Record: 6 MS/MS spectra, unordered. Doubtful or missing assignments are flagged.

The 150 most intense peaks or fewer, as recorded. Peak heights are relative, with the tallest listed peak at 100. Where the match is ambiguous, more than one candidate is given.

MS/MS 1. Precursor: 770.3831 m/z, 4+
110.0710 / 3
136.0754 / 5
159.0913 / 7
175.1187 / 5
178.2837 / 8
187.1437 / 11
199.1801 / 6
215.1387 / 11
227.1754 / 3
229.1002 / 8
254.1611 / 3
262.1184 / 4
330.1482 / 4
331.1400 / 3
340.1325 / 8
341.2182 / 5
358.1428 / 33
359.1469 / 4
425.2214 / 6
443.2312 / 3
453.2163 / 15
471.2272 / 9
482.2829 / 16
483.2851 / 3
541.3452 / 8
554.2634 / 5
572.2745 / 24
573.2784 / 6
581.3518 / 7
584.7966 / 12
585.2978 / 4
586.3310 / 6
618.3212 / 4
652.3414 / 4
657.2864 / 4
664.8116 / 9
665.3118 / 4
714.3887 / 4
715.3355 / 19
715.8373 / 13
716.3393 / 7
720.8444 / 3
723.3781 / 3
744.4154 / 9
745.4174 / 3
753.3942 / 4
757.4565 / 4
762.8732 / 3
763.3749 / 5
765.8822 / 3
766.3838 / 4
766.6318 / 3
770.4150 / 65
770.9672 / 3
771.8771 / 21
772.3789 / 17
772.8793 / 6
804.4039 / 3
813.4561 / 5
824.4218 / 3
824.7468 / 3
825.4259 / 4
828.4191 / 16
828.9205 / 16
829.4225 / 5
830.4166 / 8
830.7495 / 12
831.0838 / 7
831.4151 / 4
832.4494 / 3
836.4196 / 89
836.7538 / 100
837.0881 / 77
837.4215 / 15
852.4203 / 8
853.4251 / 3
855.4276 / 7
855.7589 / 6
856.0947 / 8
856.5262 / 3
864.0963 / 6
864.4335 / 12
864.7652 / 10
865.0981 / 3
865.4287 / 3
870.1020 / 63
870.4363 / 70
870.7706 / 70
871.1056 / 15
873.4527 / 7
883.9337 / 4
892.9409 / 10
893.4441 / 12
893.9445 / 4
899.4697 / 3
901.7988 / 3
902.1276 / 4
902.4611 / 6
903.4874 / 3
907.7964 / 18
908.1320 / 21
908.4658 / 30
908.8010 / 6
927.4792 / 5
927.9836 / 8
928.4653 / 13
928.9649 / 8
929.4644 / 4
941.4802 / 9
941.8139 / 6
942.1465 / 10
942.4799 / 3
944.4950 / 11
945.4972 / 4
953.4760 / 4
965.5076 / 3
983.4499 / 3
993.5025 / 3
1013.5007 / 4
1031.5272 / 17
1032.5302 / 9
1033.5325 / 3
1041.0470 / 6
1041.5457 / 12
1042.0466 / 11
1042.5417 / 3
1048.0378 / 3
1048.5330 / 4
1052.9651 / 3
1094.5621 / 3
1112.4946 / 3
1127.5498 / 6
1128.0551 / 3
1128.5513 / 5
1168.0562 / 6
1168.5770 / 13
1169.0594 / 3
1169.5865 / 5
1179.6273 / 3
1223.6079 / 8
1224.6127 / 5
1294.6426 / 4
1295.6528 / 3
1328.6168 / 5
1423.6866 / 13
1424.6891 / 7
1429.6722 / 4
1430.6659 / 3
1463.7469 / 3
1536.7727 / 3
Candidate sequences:
1. C[+39.9949]LTLTPRPATEAELLTC[+57.0215]HSAEYVGHLR - 0.70
2. none of these - 0.30
Ion assignments:
110.0710: Imm-H
136.0754: Imm-Y
175.1187: y1+
187.1437: int LT-CO
199.1801: int LL-CO
215.1387: int LT
227.1754: int LL
229.1002: a2+
254.1611: int PR
330.1482: a3+
340.1325: b3-H2O+
358.1428: b3+
359.1469: b3+ isotope
443.2312: a4+
453.2163: b4-H2O+
471.2272: b4+
482.2829: y4+
483.2851: y4+ isotope
554.2634: b5-H2O+
572.2745: b5+
573.2784: b5+ isotope
581.3518: y5+
584.7966: y10++
585.2978: y10++ isotope
652.3414: int PRPATE
664.8116: y11++
665.3118: y11++ isotope
715.3355: y12++
715.8373: y12++ isotope
716.3393: y12++ 2nd isotope
744.4154: y6+
745.4174: y6+ isotope
762.8732: y13-H2O++
763.3749: y13-H2O++ isotope
765.8822: precursor-H2O++++
825.4259: b7+
828.4191: y14++
828.9205: y14++ isotope
829.4225: y14++ 2nd isotope
836.4196: y22+++
836.7538: y22+++ isotope
837.0881: y22+++ 2nd isotope
837.4215: y22+++ 3rd isotope
870.1020: y23+++
870.4363: y23+++ isotope
870.7706: y23+++ 2nd isotope
871.1056: y23+++ 3rd isotope
873.4527: y7+
883.9337: y15-H2O++
892.9409: y15++
893.4441: y15++ isotope
893.9445: y15++ 2nd isotope
907.7964: y24+++
908.1320: y24+++ isotope
908.4658: y24+++ 2nd isotope
908.8010: y24+++ 3rd isotope
928.4653: y16++
928.9649: y16++ isotope
929.4644: y16++ 2nd isotope
941.4802: y25+++
941.8139: y25+++ isotope
942.1465: y25+++ 2nd isotope
942.4799: y25+++ 3rd isotope
944.4950: y8+
945.4972: y8+ isotope
1031.5272: y9+
1032.5302: y9+ isotope
1033.5325: y9+ 2nd isotope
1094.5621: b10+
1127.5498: y20++
1128.0551: y20++ isotope
1128.5513: y20++ 2nd isotope
1168.0562: b21++
1168.5770: y10+
1169.5865: y10+ isotope
1223.6079: b11+
1224.6127: b11+ isotope
1294.6426: b12+
1295.6528: b12+ isotope
1328.6168: y11+
1423.6866: b13+
1424.6891: b13+ isotope
1429.6722: y12+
1430.6659: y12+ isotope
1536.7727: b14+

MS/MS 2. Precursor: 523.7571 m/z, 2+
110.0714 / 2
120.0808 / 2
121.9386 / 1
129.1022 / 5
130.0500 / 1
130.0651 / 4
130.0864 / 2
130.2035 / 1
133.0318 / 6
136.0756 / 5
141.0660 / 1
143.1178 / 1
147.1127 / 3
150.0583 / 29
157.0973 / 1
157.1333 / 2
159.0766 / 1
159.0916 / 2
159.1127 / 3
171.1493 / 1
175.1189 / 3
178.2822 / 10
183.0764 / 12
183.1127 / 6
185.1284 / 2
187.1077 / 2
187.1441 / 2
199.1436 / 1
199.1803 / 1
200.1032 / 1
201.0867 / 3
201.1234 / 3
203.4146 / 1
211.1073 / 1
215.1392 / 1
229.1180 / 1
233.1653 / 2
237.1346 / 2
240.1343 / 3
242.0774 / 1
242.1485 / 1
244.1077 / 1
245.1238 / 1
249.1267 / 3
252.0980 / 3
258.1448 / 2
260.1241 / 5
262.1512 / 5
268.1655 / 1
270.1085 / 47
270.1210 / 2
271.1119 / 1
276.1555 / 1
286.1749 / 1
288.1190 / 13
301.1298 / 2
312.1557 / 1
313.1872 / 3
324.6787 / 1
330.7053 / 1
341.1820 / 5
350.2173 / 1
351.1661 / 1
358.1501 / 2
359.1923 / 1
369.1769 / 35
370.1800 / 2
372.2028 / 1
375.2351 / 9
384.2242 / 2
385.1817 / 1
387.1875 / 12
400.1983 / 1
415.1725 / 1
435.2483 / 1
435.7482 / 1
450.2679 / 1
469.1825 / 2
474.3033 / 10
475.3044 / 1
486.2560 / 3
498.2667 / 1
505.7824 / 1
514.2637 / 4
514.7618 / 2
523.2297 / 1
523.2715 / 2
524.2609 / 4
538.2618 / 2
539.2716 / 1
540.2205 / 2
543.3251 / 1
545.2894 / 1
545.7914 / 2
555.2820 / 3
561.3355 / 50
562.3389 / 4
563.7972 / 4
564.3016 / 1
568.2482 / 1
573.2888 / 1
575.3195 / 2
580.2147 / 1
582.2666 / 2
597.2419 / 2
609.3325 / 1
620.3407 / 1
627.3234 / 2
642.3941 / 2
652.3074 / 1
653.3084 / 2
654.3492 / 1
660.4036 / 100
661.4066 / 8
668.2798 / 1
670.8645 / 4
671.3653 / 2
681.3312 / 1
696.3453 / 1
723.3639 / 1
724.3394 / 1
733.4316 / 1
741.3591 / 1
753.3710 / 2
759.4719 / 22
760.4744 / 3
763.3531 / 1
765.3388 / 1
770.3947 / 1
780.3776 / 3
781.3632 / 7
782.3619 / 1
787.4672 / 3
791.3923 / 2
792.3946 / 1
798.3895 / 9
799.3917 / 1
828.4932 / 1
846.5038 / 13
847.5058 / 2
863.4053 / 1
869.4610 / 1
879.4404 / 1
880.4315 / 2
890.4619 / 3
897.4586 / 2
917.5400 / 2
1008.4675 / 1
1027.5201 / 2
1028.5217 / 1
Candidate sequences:
1. LAQANGWGVM - 0.90
Formula: C46H71N13O13S | Bond coverage: 6 of 9
Ion assignments:
150.0583: y1+
157.1333: a2+
159.0916: Imm-W
185.1284: b2+
249.1267: y2+
313.1872: b3+
384.2242: b4+
498.2667: b5+
538.2618: b6-NH3+
723.3639: b7-H2O+
724.3394: b7-NH3+
770.3947: a8+
780.3776: b8-H2O+
781.3632: b8-NH3+
782.3619: b8-NH3+ isotope
798.3895: b8+
799.3917: b8+ isotope
869.4610: a9+
879.4404: b9-H2O+
880.4315: b9-NH3+
897.4586: b9+

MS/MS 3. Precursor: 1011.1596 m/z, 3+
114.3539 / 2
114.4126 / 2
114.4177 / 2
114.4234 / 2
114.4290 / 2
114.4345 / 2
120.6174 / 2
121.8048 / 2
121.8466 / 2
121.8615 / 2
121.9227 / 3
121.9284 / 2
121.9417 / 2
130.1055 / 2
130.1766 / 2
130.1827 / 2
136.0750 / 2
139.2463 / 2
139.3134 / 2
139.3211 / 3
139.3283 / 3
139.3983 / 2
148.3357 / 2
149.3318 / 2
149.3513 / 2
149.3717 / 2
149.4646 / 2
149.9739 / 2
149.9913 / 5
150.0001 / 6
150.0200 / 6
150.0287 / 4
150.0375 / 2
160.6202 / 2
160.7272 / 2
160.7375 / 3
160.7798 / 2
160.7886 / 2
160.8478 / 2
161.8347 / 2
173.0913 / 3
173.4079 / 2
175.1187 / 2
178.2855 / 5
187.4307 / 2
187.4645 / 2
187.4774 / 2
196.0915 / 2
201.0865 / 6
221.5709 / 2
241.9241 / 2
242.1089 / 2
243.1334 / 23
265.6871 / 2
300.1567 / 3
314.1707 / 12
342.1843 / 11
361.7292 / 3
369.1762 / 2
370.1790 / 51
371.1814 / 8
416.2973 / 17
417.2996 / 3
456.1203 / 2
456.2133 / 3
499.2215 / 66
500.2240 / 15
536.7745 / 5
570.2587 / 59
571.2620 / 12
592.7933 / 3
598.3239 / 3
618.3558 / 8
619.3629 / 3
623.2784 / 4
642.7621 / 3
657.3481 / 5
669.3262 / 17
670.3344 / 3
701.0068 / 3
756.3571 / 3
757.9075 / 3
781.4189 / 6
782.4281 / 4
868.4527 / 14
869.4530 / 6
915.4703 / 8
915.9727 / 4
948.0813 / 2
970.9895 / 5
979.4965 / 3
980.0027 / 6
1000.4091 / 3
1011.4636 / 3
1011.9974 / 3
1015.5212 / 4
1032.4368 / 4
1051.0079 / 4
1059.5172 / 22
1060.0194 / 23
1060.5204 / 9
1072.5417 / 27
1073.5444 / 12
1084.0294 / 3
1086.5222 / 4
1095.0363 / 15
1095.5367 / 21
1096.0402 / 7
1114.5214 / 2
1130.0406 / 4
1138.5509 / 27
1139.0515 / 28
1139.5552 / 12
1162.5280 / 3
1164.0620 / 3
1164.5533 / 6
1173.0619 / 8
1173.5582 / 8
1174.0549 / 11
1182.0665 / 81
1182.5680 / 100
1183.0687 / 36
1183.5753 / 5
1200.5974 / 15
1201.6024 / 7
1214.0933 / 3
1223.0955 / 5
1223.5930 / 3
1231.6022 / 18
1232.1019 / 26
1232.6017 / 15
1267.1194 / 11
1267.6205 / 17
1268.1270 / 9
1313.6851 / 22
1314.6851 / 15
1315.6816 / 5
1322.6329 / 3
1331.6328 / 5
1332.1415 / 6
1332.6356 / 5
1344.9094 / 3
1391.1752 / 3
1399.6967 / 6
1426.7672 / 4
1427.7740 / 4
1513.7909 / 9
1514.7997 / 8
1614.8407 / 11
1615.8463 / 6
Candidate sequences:
1. C[+39.9949]IIEAVSSAC[+57.0215]QSQTSILQGFSYSDLRK - 0.70
2. none of these - 0.30
Ion assignments:
136.0750: Imm-Y
173.0913: int EA-CO
201.0865: int EA
243.1334: int IE
300.1567: int EAV
314.1707: int IEA
342.1843: a3+
370.1790: b3+
371.1814: b3+ isotope
416.2973: y3+
417.2996: y3+ isotope
499.2215: b4+
500.2240: b4+ isotope
536.7745: y9++
570.2587: b5+
571.2620: b5+ isotope
618.3558: y5+
619.3629: y5+ isotope
657.3481: y11++
669.3262: b6+
670.3344: b6+ isotope
756.3571: b7+
781.4189: y6+
782.4281: y6+ isotope
868.4527: y7+
869.4530: y7+ isotope
915.4703: y16++
915.9727: y16++ isotope
970.9895: y17-NH3++
979.4965: y17++
980.0027: y17++ isotope
1015.5212: y8+
1051.0079: y18-NH3++
1059.5172: y18++
1060.0194: y18++ isotope
1060.5204: y18++ 2nd isotope
1072.5417: y9+
1073.5444: y9+ isotope
1086.5222: y19-NH3++
1095.0363: y19++
1095.5367: y19++ isotope
1096.0402: y19++ 2nd isotope
1130.0406: y20-NH3++
1138.5509: y20++
1139.0515: y20++ isotope
1139.5552: y20++ 2nd isotope
1173.0619: y21-H2O++
1173.5582: y21-H2O++ isotope
1174.0549: y21-H2O++ 2nd isotope
1182.0665: y21++
1182.5680: y21++ isotope
1183.0687: y21++ 2nd isotope
1183.5753: y21++ 3rd isotope
1200.5974: y10+
1201.6024: y10+ isotope
1223.0955: y22-NH3++
1223.5930: y22-NH3++ isotope
1231.6022: y22++
1232.1019: y22++ isotope
1232.6017: y22++ 2nd isotope
1267.1194: y23++
1267.6205: y23++ isotope
1268.1270: y23++ 2nd isotope
1313.6851: y11+
1314.6851: y11+ isotope
1315.6816: y11+ 2nd isotope
1322.6329: y24-H2O++
1331.6328: y24++
1332.1415: y24++ isotope
1332.6356: y24++ 2nd isotope
1426.7672: y12+
1427.7740: y12+ isotope
1513.7909: y13+
1514.7997: y13+ isotope
1614.8407: y14+
1615.8463: y14+ isotope

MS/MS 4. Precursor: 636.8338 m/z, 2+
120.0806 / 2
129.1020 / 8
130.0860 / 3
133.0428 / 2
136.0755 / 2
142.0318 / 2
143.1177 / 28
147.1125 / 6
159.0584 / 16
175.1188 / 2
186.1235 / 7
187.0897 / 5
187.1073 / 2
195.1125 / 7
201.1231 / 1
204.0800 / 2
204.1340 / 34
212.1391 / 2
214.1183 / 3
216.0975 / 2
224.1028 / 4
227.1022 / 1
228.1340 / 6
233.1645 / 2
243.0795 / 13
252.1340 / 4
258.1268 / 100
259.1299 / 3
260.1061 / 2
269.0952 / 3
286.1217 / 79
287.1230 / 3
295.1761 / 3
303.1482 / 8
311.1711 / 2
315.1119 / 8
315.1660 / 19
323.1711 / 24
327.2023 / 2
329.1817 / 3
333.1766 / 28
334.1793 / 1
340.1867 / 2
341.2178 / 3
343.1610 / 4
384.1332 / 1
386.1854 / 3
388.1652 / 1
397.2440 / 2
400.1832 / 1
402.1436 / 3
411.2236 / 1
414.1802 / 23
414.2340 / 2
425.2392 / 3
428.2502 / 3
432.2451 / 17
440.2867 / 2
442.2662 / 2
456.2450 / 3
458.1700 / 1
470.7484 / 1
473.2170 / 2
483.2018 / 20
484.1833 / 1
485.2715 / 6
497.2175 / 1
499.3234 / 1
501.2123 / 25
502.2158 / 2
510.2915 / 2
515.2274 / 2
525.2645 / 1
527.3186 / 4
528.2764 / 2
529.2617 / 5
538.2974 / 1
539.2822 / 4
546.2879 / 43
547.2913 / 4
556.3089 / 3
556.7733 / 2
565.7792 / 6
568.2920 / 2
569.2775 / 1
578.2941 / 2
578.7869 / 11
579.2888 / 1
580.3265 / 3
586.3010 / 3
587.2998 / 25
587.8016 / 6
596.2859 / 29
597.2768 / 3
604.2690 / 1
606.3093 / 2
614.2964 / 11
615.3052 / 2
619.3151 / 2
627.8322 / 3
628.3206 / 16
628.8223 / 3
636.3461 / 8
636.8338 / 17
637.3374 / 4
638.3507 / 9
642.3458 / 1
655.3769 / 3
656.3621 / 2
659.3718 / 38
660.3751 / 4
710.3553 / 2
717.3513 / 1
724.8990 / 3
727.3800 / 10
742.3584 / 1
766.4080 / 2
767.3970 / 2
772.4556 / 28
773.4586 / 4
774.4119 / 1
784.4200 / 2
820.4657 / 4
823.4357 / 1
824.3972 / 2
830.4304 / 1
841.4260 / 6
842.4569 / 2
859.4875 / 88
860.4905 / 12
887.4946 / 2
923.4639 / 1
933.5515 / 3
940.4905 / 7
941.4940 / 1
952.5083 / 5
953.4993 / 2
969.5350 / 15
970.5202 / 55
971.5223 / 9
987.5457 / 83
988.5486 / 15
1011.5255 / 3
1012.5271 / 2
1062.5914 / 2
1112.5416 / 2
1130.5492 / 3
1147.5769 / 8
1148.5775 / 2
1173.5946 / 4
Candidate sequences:
1. [+26.0157]-VC[+57.0215]QSLINVEGK - 0.85
2. none of these - 0.15
Bond coverage: 10 of 10
Ion assignments:
129.1020: y1-H2O+
130.0860: y1-NH3+
133.0428: Imm-C(cam)
147.1125: y1+
186.1235: y2-H2O+
187.1073: y2-NH3+
201.1231: int SL
204.1340: y2+
214.1183: int NV
216.0975: int QS
228.1340: int IN
258.1268: a2+
259.1299: a2+ isotope
286.1217: b2+
287.1230: b2+ isotope
311.1711: int QSL-H2O
315.1660: y3-H2O+
327.2023: int INV
329.1817: int QSL
333.1766: y3+
334.1793: y3+ isotope
341.2178: int LIN
343.1610: int NVE
386.1854: a3+
400.1832: int NVEG
414.1802: b3+
414.2340: y4-H2O+
428.2502: int SLIN
432.2451: y4+
440.2867: int LINV
442.2662: int QSLI
456.2450: int INVE
473.2170: a4+
483.2018: b4-H2O+
484.1833: b4-NH3+
485.2715: y9-H2O++
501.2123: b4+
502.2158: b4+ isotope
528.2764: y5-H2O+
529.2617: y5-NH3+
546.2879: y5+
547.2913: y5+ isotope
565.7792: y10-NH3++
586.3010: a5+
596.2859: b5-H2O+
614.2964: b5+
615.3052: b5+ isotope
627.8322: precursor-H2O++
628.3206: precursor-NH3++
628.8223: precursor-NH3++ isotope
636.8338: precursor++
637.3374: precursor++ isotope
642.3458: y6-NH3+
659.3718: y6+
660.3751: y6+ isotope
710.3553: b6-NH3+
727.3800: b6+
772.4556: y7+
773.4586: y7+ isotope
824.3972: b7-NH3+
841.4260: b7+
842.4569: y8-NH3+
859.4875: y8+
860.4905: y8+ isotope
923.4639: b8-NH3+
940.4905: b8+
941.4940: b8+ isotope
969.5350: y9-H2O+
970.5202: y9-NH3+
971.5223: y9-NH3+ isotope
987.5457: y9+
988.5486: y9+ isotope
1130.5492: y10-NH3+
1147.5769: y10+
1148.5775: y10+ isotope

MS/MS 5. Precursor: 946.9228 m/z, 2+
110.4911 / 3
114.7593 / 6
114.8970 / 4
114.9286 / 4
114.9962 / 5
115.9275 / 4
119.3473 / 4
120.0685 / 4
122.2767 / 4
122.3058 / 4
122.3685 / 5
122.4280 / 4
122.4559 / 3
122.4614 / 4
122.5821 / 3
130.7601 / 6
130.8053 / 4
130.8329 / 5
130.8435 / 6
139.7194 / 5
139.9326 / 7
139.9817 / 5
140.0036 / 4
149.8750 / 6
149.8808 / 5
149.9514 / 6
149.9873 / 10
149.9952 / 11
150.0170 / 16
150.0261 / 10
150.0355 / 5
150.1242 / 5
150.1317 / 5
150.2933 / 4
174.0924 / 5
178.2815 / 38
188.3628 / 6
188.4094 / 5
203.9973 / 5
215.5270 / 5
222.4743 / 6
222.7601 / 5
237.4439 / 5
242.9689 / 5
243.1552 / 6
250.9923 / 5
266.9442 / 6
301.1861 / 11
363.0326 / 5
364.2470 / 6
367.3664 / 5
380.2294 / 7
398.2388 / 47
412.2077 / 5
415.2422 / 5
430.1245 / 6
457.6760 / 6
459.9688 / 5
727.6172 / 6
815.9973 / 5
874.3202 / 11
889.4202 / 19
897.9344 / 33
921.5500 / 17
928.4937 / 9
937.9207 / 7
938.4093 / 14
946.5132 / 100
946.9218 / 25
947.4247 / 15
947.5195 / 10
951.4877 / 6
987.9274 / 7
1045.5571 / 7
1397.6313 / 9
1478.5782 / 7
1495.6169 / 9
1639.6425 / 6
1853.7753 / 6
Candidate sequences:
1. QYHC[+57.0215]ENC[+57.0215]GIC[+57.0215]RIGPK picked at isotope +1 - 0.25
2. none of these - 0.75
Ion assignments:
301.1861: y3+
937.9207: precursor-NH3++
1478.5782: b11+

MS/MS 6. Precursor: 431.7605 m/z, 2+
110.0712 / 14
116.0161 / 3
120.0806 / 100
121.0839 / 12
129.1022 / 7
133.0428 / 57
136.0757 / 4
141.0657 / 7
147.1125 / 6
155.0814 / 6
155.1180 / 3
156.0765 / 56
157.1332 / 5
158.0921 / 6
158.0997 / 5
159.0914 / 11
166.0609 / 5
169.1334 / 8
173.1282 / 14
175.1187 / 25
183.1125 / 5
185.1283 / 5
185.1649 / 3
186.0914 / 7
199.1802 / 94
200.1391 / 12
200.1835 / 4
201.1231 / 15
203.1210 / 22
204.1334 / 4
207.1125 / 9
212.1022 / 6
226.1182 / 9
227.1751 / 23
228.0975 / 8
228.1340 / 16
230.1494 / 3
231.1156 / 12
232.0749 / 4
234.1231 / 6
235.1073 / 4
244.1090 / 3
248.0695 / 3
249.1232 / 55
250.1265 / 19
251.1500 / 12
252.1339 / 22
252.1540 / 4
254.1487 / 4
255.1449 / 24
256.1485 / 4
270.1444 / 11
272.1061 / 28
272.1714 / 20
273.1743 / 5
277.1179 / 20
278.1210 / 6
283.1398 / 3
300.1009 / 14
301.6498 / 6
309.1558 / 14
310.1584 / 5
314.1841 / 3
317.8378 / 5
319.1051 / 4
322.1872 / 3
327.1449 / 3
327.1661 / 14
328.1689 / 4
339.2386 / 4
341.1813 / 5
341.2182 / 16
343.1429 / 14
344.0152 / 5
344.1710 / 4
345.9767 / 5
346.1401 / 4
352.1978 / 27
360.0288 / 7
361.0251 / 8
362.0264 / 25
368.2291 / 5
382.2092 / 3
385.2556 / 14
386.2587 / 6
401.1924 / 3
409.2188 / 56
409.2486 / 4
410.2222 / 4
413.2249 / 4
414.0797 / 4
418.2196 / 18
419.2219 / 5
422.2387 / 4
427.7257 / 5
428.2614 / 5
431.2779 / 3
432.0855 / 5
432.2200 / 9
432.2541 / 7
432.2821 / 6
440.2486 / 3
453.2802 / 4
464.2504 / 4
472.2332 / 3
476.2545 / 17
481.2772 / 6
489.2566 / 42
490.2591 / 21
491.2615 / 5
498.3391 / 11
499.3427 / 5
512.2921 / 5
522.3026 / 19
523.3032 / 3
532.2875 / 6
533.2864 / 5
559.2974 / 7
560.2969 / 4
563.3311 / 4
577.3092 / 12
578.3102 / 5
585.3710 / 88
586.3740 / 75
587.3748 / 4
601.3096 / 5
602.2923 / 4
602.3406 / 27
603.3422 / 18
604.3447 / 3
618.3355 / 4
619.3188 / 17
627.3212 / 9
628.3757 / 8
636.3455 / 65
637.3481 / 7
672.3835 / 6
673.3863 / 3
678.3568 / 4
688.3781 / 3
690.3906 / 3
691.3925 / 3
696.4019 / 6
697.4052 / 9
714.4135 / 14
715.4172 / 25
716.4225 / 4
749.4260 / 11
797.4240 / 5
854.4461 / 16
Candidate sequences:
1. IINLGPVH - 0.99
Formula: C40H67N11O10 | Bond coverage: 7 of 7
Ion assignments:
110.0712: Imm-H
156.0765: y1+
199.1802: a2+
200.1835: a2+ isotope
227.1751: b2+
254.1487: int GPV
255.1449: y2+
256.1485: y2+ isotope
341.2182: b3+
352.1978: y3+
382.2092: int NLGP
409.2188: y4+
410.2222: y4+ isotope
522.3026: y5+
523.3032: y5+ isotope
619.3188: y6-NH3+
636.3455: y6+
637.3481: y6+ isotope
749.4260: y7+

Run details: The sample originates from Homo sapiens. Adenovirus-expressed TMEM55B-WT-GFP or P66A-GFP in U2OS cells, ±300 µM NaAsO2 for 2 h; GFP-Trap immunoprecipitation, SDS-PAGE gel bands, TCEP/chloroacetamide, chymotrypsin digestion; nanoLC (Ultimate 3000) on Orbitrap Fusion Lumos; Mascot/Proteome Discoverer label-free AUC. Sample details: strain: U2OS; material: cells; genotype: overexpression of TMEM55B-GFP; extract: GFP immunoprecipitation, gel bands. The fragmentation method was HCD, and the measurements were made on Orbitrap Fusion Lumos.